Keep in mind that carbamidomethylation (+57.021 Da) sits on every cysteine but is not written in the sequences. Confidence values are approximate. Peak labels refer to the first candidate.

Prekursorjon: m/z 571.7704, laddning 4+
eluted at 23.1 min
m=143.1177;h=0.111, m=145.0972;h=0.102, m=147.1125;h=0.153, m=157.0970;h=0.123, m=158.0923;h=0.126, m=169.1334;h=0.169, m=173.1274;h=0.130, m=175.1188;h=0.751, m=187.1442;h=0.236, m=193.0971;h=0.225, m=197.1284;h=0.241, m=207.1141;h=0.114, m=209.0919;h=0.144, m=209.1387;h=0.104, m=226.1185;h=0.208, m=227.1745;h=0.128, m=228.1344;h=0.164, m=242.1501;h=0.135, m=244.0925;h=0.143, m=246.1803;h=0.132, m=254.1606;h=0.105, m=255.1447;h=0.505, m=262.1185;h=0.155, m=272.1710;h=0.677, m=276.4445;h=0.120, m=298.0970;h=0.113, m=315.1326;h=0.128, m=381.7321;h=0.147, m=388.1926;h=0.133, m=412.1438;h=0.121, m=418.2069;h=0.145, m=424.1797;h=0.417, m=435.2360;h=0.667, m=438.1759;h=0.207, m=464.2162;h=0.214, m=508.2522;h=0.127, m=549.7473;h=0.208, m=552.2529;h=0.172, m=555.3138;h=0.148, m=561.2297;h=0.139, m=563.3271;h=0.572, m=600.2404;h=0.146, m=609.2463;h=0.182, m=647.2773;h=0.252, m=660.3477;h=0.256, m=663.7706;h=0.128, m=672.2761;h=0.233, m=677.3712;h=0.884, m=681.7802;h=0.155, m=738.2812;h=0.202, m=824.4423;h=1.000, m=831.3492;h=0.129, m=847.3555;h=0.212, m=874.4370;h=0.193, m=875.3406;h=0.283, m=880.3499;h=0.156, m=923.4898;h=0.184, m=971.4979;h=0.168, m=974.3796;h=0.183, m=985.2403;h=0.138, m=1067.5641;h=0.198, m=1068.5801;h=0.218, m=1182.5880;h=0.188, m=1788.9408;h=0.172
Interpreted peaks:
m/z 157.0970: int(VG)
m/z 158.0923: y1-NH3
m/z 175.1188: y1
m/z 228.1344: int(VGA)
m/z 244.0925: int(GAD)
m/z 254.1606: y2-H2O
m/z 255.1447: y2-NH3
m/z 262.1185: int(FN)
m/z 272.1710: y2
m/z 298.0970: int(CH)
m/z 418.2069: y3-NH3
m/z 435.2360: y3
m/z 438.1759: b7(2+)
m/z 464.2162: b4
m/z 561.2297: b5-NH3
m/z 563.3271: y4
m/z 600.2404: b11-H2O(2+)
m/z 609.2463: b11(2+)
m/z 660.3477: y5-NH3
m/z 672.2761: b13-H2O(2+)
m/z 677.3712: y5
m/z 738.2812: b6
m/z 824.4423: y6
m/z 847.3555: a7
m/z 875.3406: b7
m/z 1067.5641: y9
m/z 1182.5880: y10
Sequence: KGYDNCHVGADGSVFNKYPR - 0.99
Formula: C99H146N30O31S
Calculated mass: 2283.0491 Da
Source protein: Phosphotransferase (MMYC01_204572, A0A175W621)
Protein positions: 397-416
Species: Madurella mycetomatis

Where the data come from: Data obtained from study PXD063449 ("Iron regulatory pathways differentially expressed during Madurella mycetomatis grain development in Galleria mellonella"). The analysed material came from Madurella mycetomatis. Madurella mycetomatis grain formation was studied in a Galleria mellonella larval infection model by transcriptomics. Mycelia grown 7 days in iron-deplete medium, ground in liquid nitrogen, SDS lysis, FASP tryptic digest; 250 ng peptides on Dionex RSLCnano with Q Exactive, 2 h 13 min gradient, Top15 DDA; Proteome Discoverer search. Recorded for this sample: strain: MM55; material: mycelia; treatment: iron limitation; time: 7 days; medium: iron-deplete yeast nitrogen base with glucose and glutamine, pH 6.5; extract: SDS lysate, FASP tryptic digest. Digestion enzyme: trypsin. Instrument = Q Exactive; fragmentation = HCD.